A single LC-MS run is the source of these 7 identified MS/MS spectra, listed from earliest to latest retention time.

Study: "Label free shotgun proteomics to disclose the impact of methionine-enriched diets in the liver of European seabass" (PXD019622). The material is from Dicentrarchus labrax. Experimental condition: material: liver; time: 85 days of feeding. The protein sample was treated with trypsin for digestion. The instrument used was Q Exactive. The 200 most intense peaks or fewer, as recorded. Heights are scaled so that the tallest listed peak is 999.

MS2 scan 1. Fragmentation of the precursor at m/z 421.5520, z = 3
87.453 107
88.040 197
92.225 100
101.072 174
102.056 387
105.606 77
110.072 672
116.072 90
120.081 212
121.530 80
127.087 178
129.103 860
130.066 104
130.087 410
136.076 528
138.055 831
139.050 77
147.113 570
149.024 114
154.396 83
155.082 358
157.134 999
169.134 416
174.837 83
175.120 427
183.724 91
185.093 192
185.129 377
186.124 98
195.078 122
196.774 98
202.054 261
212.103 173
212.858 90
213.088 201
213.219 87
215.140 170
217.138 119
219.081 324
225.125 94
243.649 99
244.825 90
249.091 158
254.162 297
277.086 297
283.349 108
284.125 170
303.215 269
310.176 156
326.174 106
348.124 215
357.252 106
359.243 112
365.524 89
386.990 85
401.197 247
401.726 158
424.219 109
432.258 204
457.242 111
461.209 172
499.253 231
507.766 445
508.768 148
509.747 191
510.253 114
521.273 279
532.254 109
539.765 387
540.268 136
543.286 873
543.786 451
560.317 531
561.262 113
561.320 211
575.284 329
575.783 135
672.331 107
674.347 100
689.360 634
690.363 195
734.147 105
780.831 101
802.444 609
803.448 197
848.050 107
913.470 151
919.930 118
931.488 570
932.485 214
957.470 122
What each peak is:
m/z 147.113: y1 +K
m/z 303.215: y2 +R
m/z 432.258: y3 +E
m/z 560.317: y4 +Q
m/z 689.360: y5 +E
m/z 802.444: y6 +L
m/z 401.726: y6^2+
m/z 931.488: y7 +E
m/z 539.765: y8^2+ +M[Oxidation]
m/z 575.284: y9^2+ +A
m/z 185.129: b2 +LA
m/z 461.209: b4 +M[Oxidation]E
m/z 129.103: y1-H2O
m/z 130.087: y1-NH3
m/z 543.286: y4-NH3
m/z 672.331: y5-NH3
m/z 913.470: y7-H2O
m/z 457.242: y7-H2O^2+
m/z 507.766: y8-CH4SO^2+
m/z 157.134: a2
m/z 348.124: int. AM[Oxidation]E
m/z 101.072: imm(Q)
m/z 102.056: imm(E)
m/z 540.268: y8^2+ M+1
m/z 561.320: y4 M+1
m/z 575.783: y9^2+ M+1
m/z 690.363: y5 M+1
m/z 803.448: y6 M+1
m/z 932.485: y7 M+1
Possible identities:
* LAM[Oxidation]ELEQERK (0.99)
Modifications: oxidation on M3
Cleavages seen: 9 of 9
Protein match: FERM domain-containing protein (LOC127378892, A0A8C4ILA5)

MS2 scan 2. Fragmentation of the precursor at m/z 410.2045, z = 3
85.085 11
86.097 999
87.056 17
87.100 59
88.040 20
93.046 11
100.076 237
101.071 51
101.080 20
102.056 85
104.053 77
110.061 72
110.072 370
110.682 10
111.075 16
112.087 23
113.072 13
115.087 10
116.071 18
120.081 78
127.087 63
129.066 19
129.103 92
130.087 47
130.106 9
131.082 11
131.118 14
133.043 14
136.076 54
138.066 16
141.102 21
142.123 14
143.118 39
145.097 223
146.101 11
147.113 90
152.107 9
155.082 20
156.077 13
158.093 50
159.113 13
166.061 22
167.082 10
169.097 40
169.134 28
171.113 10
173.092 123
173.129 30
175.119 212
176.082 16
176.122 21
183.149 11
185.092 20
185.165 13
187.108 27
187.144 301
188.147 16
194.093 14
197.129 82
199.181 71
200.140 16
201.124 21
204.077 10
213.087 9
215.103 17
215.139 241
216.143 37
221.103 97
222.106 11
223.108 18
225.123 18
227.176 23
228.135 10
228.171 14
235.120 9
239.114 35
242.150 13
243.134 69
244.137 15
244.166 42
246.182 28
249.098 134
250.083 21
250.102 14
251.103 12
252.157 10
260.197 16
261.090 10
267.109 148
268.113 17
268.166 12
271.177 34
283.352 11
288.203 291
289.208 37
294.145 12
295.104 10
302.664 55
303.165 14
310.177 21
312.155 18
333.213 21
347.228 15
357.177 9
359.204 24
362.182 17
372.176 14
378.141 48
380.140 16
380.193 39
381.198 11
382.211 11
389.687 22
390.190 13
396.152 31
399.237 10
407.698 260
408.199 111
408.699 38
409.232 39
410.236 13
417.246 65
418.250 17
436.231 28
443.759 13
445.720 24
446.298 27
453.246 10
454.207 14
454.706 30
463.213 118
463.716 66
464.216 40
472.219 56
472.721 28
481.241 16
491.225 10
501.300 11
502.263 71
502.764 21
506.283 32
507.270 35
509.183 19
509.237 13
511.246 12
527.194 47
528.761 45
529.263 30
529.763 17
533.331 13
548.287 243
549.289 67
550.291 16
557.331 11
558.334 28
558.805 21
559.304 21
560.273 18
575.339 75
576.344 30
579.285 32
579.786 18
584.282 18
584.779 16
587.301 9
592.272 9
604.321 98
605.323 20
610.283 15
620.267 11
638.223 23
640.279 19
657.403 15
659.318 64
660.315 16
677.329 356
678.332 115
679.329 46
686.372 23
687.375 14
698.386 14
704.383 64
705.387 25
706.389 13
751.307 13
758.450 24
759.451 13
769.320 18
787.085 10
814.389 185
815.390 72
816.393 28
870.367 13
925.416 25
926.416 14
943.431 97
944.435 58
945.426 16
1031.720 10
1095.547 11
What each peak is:
m/z 175.119: y1 +R
m/z 288.203: y2 +L
m/z 417.246: y3 +E
m/z 548.287: y4 +M
m/z 677.329: y5 +E
m/z 814.389: y6 +H
m/z 407.698: y6^2+
m/z 943.431: y7 +E
m/z 472.219: y7^2+
m/z 528.761: y8^2+ +I
m/z 579.285: y9^2+ +T
m/z 173.092: b2 +AT
m/z 158.093: y1-NH3
m/z 271.177: y2-NH3
m/z 399.237: y3-H2O
m/z 659.318: y5-H2O
m/z 925.416: y7-H2O
m/z 463.213: y7-H2O^2+
m/z 155.082: b2-H2O
m/z 268.166: b3-H2O
m/z 145.097: a2
m/z 187.144: int. TI-CO
m/z 197.129: int. TI-H2O
m/z 215.139: int. TI
m/z 225.123: int. IE-H2O
m/z 239.114: int. EH-CO
m/z 243.134: int. IE
m/z 249.098: int. EH-H2O
m/z 261.090: int. EM
m/z 267.109: int. EH
m/z 362.182: int. IEH-H2O
m/z 378.141: int. EHE-H2O
m/z 380.193: int. IEH
m/z 396.152: int. EHE
m/z 481.241: int. TIEH
m/z 509.237: int. IEHE
m/z 527.194: int. EHEM
m/z 86.097: imm(L/I)
m/z 102.056: imm(E)
m/z 104.053: imm(M)
m/z 110.072: imm(H)
m/z 112.087: imm(R-NH3)
m/z 87.100: imm(L/I) M+1
m/z 111.075: imm(H) M+1
m/z 146.101: a2 M+1
m/z 176.122: y1 M+1
m/z 188.147: int. TI-CO M+1
m/z 216.143: int. TI M+1
m/z 244.137: int. IE M+1
m/z 250.102: int. EH-H2O M+1
m/z 268.113: int. EH M+1
m/z 289.208: y2 M+1
m/z 381.198: int. IEH M+1
m/z 408.199: y6^2+ M+1
m/z 408.699: y6^2+ M+2
m/z 418.250: y3 M+1
m/z 463.716: y7-H2O^2+ M+1
m/z 464.216: y7-H2O^2+ M+2
m/z 472.721: y7^2+ M+1
m/z 529.263: y8^2+ M+1
m/z 529.763: y8^2+ M+2
m/z 549.289: y4 M+1
m/z 550.291: y4 M+2
m/z 579.786: y9^2+ M+1
m/z 678.332: y5 M+1
m/z 679.329: y5 M+2
m/z 815.390: y6 M+1
m/z 816.393: y6 M+2
m/z 926.416: y7-H2O M+1
m/z 944.435: y7 M+1
Possible identities:
* ATIEHEMELR (0.99)
Modifications: none
Cleavages seen: 9 of 9

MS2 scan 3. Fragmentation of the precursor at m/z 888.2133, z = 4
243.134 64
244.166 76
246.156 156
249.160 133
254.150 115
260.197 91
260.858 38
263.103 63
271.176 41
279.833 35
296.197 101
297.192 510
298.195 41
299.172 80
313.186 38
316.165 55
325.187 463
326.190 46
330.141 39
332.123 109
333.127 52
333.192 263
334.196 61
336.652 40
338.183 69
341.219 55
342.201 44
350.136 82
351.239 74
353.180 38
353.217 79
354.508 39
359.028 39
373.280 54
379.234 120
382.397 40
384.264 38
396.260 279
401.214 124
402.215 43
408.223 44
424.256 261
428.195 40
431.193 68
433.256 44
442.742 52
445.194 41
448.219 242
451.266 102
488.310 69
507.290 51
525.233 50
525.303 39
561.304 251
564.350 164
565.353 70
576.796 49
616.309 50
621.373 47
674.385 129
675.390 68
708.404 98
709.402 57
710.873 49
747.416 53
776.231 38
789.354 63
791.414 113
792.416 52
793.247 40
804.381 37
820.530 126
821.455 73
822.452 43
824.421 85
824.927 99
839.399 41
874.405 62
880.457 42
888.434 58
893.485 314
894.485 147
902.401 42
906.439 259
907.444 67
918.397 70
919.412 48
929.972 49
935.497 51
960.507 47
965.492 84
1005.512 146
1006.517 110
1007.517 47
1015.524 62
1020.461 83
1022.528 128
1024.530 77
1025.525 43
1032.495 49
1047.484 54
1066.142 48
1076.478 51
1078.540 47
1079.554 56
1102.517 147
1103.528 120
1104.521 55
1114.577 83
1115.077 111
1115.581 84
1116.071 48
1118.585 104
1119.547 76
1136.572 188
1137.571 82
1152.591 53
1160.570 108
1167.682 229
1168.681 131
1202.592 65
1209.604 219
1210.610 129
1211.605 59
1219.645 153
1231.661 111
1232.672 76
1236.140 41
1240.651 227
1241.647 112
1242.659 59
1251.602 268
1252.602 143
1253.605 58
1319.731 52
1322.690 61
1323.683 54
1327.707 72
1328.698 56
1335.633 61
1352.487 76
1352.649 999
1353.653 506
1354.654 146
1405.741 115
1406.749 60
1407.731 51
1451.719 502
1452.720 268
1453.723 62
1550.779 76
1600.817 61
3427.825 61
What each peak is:
m/z 260.197: y2 +LK
m/z 373.280: y3 +I
m/z 488.310: y4 +D
m/z 791.414: y7 +TSD
m/z 906.439: y8 +D
m/z 1005.512: y9 +V
m/z 1118.585: y10 +L
m/z 1219.645: y11 +T
m/z 1405.741: y13 +SV
m/z 929.972: y18^2+
m/z 965.492: y19^2+ +A
m/z 1114.577: y22^2+ +AQV
m/z 338.183: b3 +HVT
m/z 451.266: b4 +I
m/z 564.350: b5 +I
m/z 621.373: b6 +G
m/z 708.404: b7 +S
m/z 893.485: b9 +GQ
m/z 1024.530: b10 +M
m/z 1152.591: b12 +GA
m/z 576.796: b12^2+
m/z 1209.604: b13 +G
m/z 1322.690: b14 +I
m/z 433.256: b4-H2O
m/z 747.416: b8-H2O
m/z 299.172: int. AQV
m/z 313.186: int. IAQ
m/z 330.141: int. GSGQ
m/z 342.201: int. DIL
m/z 565.353: b5 M+1
m/z 709.402: b7 M+1
m/z 792.416: y7 M+1
m/z 894.485: b9 M+1
m/z 907.444: y8 M+1
m/z 1006.517: y9 M+1
m/z 1007.517: y9 M+2
m/z 1025.525: b10 M+1
m/z 1115.077: y22^2+ M+1
m/z 1115.581: y22^2+ M+2
m/z 1210.610: b13 M+1
m/z 1211.605: b13 M+2
m/z 1323.683: b14 M+1
m/z 1406.749: y13 M+1
Possible identities:
* HVTIIGSGQMGAGIAQVAASTGHSVTLVDTSDDILK (0.99)
Modifications: none
Cleavages seen: 21 of 35
Protein match: Hydroxyacyl-coenzyme A dehydrogenase, mitochondrial (hadh, A0A8C4ENF5)

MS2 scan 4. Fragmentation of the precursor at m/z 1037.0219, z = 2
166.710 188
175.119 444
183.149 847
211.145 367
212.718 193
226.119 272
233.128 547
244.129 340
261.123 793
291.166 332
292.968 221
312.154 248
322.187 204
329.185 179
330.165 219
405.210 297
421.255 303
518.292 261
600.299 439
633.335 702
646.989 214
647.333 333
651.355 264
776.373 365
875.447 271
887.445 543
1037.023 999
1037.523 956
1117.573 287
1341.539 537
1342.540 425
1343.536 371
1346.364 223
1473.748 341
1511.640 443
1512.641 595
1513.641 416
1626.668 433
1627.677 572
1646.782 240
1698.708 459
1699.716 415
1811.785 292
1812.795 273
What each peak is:
m/z 291.166: y3 +SGK
m/z 405.210: y4 +N
m/z 518.292: y5 +L
m/z 647.333: y6 +E
m/z 776.373: y7 +E
m/z 875.447: y8 +V
m/z 1117.573: y10 +EL
m/z 1473.748: y14
m/z 887.445: y17^2+ +KGD
m/z 600.299: b6
m/z 1037.023: precursor^2+
m/z 1037.523: precursor^2+ M+1
Possible identities:
* LADKGDGGLEELVEELNSGK (0.90)
Modifications: none
Cleavages seen: 9 of 19
Protein match: Drebrin-like b (dbnlb, A0A8C4GRD0)

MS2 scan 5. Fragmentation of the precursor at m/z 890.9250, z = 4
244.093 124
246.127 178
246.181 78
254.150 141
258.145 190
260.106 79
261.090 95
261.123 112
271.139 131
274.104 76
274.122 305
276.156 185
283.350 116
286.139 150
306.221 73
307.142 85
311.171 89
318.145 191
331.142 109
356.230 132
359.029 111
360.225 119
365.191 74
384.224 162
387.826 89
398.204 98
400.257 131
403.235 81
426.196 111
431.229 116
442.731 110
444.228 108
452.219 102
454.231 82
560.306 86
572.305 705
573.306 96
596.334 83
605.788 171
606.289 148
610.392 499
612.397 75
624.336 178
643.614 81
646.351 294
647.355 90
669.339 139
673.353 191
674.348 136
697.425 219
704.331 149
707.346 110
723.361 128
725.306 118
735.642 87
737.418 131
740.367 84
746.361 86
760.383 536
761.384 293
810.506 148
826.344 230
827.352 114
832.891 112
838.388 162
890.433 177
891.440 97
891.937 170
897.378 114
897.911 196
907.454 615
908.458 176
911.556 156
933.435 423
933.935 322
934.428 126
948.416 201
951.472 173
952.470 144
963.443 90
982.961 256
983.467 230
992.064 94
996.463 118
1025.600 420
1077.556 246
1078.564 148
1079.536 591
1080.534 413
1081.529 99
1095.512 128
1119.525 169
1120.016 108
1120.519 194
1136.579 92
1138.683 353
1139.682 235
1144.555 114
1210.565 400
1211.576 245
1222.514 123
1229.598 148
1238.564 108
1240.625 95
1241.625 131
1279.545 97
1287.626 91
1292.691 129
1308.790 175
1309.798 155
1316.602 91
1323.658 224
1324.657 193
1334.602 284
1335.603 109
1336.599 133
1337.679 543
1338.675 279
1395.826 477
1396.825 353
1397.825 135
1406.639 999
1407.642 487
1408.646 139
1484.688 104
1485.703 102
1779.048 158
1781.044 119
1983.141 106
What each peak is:
m/z 276.156: y2 +EK
m/z 646.351: y5 +VRD
m/z 963.443: y8 +SDD
m/z 1238.564: y11 +STS
m/z 1406.639: y13 +PA
m/z 897.911: y16^2+ +MEK
m/z 933.435: y17^2+ +A
m/z 982.961: y18^2+ +V
m/z 1119.525: y20^2+ +C[Carbamidomethyl]L
m/z 725.306: b6
m/z 838.388: b7 +L
m/z 951.472: b8 +L
m/z 1079.536: b9 +Q
m/z 1210.565: b10 +M
m/z 605.788: b10^2+
m/z 1323.658: b11 +L
m/z 258.145: y2-H2O
m/z 318.145: a3
m/z 365.191: int. NHL
m/z 384.224: int. KPAS
m/z 444.228: int. C[Carbamidomethyl]LVA
m/z 606.289: b10^2+ M+1
m/z 647.355: y5 M+1
m/z 933.935: y17^2+ M+1
m/z 934.428: y17^2+ M+2
m/z 952.470: b8 M+1
m/z 983.467: y18^2+ M+1
m/z 1080.534: b9 M+1
m/z 1081.529: b9 M+2
m/z 1211.576: b10 M+1
m/z 1324.657: b11 M+1
m/z 1407.642: y13 M+1
m/z 1408.646: y13 M+2
Possible identities:
* DVMQNHLLQMLC[Carbamidomethyl]LVAMEKPASTSSDDVRDEK (0.90)
Modifications: carbamidomethylation on C12
Cleavages seen: 14 of 30

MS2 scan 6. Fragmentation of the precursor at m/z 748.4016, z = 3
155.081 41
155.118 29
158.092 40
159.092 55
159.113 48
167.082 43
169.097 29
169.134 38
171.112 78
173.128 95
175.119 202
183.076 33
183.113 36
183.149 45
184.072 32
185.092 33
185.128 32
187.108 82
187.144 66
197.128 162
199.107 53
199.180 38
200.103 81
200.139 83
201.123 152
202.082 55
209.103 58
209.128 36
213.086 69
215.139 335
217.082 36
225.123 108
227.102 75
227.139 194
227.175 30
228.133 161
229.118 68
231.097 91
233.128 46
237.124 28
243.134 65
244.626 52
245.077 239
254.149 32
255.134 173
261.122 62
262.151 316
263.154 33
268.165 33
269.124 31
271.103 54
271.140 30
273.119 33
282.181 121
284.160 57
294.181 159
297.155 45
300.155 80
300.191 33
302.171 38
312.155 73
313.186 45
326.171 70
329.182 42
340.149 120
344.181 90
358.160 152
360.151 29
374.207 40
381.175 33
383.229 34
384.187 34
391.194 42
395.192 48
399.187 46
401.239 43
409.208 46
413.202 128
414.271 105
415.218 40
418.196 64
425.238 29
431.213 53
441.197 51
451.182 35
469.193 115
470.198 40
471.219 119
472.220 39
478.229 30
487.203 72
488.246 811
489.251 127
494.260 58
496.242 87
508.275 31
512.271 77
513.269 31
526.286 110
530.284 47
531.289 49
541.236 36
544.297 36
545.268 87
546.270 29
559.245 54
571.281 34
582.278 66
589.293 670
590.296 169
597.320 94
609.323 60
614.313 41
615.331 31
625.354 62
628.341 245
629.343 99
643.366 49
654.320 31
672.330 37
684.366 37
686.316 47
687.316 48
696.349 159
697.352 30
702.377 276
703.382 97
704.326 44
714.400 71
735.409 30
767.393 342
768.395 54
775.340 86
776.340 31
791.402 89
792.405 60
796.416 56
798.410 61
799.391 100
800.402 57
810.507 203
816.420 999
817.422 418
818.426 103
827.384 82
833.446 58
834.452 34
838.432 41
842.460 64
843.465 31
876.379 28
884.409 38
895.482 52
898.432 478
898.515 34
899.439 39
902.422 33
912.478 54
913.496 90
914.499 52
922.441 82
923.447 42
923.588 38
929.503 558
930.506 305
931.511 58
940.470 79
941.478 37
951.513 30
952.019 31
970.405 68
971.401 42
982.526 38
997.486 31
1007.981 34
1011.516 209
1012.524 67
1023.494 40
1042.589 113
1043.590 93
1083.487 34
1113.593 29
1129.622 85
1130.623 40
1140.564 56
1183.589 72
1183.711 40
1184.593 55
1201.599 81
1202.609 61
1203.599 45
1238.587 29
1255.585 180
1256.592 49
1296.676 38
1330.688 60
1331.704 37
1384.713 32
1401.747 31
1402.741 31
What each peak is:
m/z 175.119: y1 +R
m/z 262.151: y2 +S
m/z 391.194: y3 +E
m/z 488.246: y4 +P
m/z 244.626: y4^2+
m/z 589.293: y5 +T
m/z 702.377: y6 +L
m/z 816.420: y7 +N
m/z 929.503: y8 +I
m/z 1042.589: y9 +L
m/z 1129.622: y10 +S
m/z 1330.688: y12 +SN
m/z 187.108: b2 +VS
m/z 300.191: b3 +I
m/z 401.239: b4 +T
m/z 530.284: b5 +E
m/z 643.366: b6 +L
m/z 714.400: b7 +A
m/z 842.460: b8 +Q
m/z 913.496: b9 +A
m/z 1201.599: b12 +SNS
m/z 158.092: y1-NH3
m/z 471.219: y4-NH3
m/z 571.281: y5-H2O
m/z 684.366: y6-H2O
m/z 798.410: y7-H2O
m/z 799.391: y7-NH3
m/z 912.478: y8-NH3
m/z 1384.713: y13-NH3
m/z 169.097: b2-H2O
m/z 282.181: b3-H2O
m/z 383.229: b4-H2O
m/z 512.271: b5-H2O
m/z 625.354: b6-H2O
m/z 895.482: b9-H2O
m/z 982.526: b10-H2O
m/z 1183.589: b12-H2O
m/z 1296.676: b13-H2O
m/z 159.113: a2
m/z 171.112: int. TP-CO
m/z 173.128: int. SI-CO
m/z 183.113: int. SI-H2O
m/z 184.072: int. SN-H2O
m/z 185.128: int. LA
m/z 187.144: int. IT-CO
m/z 197.128: int. IT-H2O
m/z 199.107: int. TP
m/z 199.180: int. LI-CO
m/z 200.103: int. AQ
m/z 200.139: int. IN-CO
m/z 201.123: int. SI
m/z 202.082: int. SN
m/z 213.086: int. TE-H2O
m/z 215.139: int. IT
m/z 217.082: int. ES
m/z 225.123: int. EL-H2O
m/z 227.102: int. PE
m/z 227.175: int. LI
m/z 228.133: int. IN
m/z 231.097: int. TE
m/z 243.134: int. EL
m/z 271.140: int. AQA
m/z 273.119: int. ASN
m/z 284.160: int. SIT-H2O
m/z 302.171: int. SIT
m/z 313.186: int. LAQ
m/z 326.171: int. ITE-H2O
m/z 329.182: int. NLT
m/z 344.181: int. ITE
m/z 360.151: int. ASNS
m/z 415.218: int. TELA
m/z 431.213: int. SITE
m/z 263.154: y2 M+1
m/z 472.220: y4-NH3 M+1
m/z 489.251: y4 M+1
m/z 590.296: y5 M+1
m/z 703.382: y6 M+1
m/z 817.422: y7 M+1
m/z 818.426: y7 M+2
m/z 843.465: b8 M+1
m/z 914.499: b9 M+1
m/z 930.506: y8 M+1
m/z 931.511: y8 M+2
m/z 1043.590: y9 M+1
m/z 1130.623: y10 M+1
m/z 1184.593: b12-H2O M+1
m/z 1202.609: b12 M+1
Possible identities:
* VSITELAQASNSLINLTPESR (0.99)
Modifications: none
Cleavages seen: 18 of 20
Protein match: DDRGK domain-containing protein 1 (LOC127378461, A0A8P4KSX0)

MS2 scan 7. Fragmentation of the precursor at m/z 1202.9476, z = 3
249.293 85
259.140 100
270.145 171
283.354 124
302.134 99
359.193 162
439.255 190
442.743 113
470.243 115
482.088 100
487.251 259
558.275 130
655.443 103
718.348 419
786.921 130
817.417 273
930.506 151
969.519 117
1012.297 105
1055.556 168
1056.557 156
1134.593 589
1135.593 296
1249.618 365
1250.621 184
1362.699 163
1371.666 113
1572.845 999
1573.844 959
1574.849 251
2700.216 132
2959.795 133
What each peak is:
m/z 718.348: y6
m/z 817.417: y7 +V
m/z 930.506: y8 +L
m/z 1134.593: y10 +GF
m/z 1249.618: y11 +D
m/z 1362.699: y12 +L
m/z 1572.845: y14 +PL
m/z 786.921: y14^2+
m/z 359.193: b4
m/z 487.251: b5 +Q
m/z 1055.556: b10
m/z 270.145: b3-H2O
m/z 302.134: int. VSD
m/z 439.255: int. PLLD
m/z 470.243: int. PQML
m/z 1056.557: b10 M+1
m/z 1135.593: y10 M+1
m/z 1250.621: y11 M+1
m/z 1573.844: y14 M+1
m/z 1574.849: y14 M+2
Possible identities:
* SSLAQPQMLVVSDVSDMFVPLLDGFLVNVNESR (0.90)
Modifications: none
Cleavages seen: 10 of 32
Protein match: Protein transport protein Sec24C (sec24c, A0A8C4IK23)